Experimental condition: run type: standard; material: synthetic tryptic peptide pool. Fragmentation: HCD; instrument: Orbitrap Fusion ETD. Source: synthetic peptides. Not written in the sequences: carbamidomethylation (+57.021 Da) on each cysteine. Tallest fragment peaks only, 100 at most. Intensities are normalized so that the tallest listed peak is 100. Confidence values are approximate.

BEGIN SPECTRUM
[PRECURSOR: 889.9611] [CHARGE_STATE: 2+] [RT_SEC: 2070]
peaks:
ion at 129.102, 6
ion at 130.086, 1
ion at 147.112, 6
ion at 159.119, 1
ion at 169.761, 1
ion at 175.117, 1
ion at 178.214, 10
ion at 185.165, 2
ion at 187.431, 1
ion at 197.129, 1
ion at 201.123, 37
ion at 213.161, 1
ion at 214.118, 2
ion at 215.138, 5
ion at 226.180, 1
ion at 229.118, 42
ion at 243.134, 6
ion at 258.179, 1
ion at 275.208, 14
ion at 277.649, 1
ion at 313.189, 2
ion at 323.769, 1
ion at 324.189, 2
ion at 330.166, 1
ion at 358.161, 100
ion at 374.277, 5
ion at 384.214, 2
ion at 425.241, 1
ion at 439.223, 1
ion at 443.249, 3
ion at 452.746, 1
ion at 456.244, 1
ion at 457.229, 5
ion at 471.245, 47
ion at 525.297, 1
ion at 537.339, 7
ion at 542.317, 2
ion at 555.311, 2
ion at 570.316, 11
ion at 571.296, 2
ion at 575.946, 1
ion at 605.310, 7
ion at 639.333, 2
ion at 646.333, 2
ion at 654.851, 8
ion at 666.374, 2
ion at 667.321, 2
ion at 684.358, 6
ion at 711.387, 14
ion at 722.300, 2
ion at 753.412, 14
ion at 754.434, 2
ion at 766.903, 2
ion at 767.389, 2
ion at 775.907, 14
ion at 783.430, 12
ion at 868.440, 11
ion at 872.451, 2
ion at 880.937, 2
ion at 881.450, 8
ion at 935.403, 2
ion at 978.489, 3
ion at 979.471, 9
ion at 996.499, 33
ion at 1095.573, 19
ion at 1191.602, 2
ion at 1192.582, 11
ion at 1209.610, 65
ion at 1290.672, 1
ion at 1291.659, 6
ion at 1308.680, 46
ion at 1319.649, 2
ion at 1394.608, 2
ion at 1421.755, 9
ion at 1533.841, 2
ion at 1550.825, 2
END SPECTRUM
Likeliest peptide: DIEIVNVQDSEYVKK
Match confidence: 99%
PTMs: none
Theoretical neutral mass: 1777.9098 Da
Precursor error: -1.2 ppm
Share of listed intensity explained: 91%
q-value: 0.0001
Measured neutral mass: 1777.908 Da
Order not shown by the fragments: D1-I2
Fragment assignments: 358.161 [b3], 1209.610 [y10], 471.245 [b4], 1308.680 [y11], 229.118 [b2], 201.123 [a2], 996.499 [y8], 1095.573 [y9], 753.412 [y6], 711.387 [y12²⁺], 275.208 [y2], 775.907 [y13²⁺], 783.430 [b7], 868.440 [y7], 1192.582 [y10-NH3], 570.316 [b5], 979.471 [y8-NH3], 1421.755 [y12], 654.851 [y11²⁺], 881.450 [precursor-NH3²⁺], 605.310 [y10²⁺], 537.339 [y4], 129.102 [y1-H2O], 243.134 [int(IE)], 147.112 [y1], 684.358 [b6], 1291.659 [y11-NH3], 374.277 [y3], 215.138 [int(IE-CO)], 443.249 [a4], 978.489 [y8-H2O], 1191.602 [y10-H2O], 767.389 [y13-NH3²⁺], 766.903 [y13-H2O²⁺], 214.118 [int(VN)], 542.317 [a5], 646.333 [y11-NH3²⁺], 667.321 [b6-NH3], 185.165 [int(IV-CO)], 313.189 [int(VNV)], 666.374 [y5], 330.166 [a3], 1290.672 [y11-H2O], 456.244 [int(EIVN)], 258.179 [y2-NH3], 213.161 [int(IV)], 130.086 [y1-NH3]